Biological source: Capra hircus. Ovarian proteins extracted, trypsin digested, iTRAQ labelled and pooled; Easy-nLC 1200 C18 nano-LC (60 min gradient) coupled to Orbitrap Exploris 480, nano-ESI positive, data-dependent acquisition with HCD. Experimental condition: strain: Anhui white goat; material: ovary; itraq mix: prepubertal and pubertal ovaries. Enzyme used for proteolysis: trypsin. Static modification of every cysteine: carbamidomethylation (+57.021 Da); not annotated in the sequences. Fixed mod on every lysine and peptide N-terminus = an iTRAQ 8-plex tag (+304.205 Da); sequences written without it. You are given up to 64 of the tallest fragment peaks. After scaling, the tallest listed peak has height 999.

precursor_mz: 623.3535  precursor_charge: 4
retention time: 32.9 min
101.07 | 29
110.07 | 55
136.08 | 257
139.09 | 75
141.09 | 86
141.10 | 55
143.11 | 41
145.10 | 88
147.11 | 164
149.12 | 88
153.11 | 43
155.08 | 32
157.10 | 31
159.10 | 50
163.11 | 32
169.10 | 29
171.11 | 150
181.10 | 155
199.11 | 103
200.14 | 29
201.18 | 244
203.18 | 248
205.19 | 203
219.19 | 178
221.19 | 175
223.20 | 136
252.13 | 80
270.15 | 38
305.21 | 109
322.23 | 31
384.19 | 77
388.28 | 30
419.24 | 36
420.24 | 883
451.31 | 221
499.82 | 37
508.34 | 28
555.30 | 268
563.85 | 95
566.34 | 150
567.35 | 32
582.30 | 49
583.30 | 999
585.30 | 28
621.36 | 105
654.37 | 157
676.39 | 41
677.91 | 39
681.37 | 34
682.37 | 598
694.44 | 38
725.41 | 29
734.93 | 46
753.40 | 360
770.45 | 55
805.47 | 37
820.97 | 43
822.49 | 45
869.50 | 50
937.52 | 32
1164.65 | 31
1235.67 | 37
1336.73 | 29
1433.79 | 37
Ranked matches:
- DYVAPTANLDQKDK | 0.99
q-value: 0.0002; Measured neutral mass: 2489.385 Da; Order taken from the database: none
Explained peaks:
  583.30 b2
  420.24 b1
  682.37 b3
  753.40 b4
  555.30 a2
  136.08 Imm-Y
  451.31 y1
  654.37 a3
  181.10 int(PT-H2O)
  566.34 y2
  171.11 int(VA)
  305.21 cleaved tag
  621.36 y5++
  199.11 int(PT)
  563.85 y4++
  770.45 y8++
  141.10 int(AP-CO)
  869.50 y10++
  734.93 y7++
  820.97 y9++
  676.39 int(DQK)
  677.91 y6++
  499.82 y3++
  101.07 Imm-Q
  169.10 int(AP)
  725.41 a4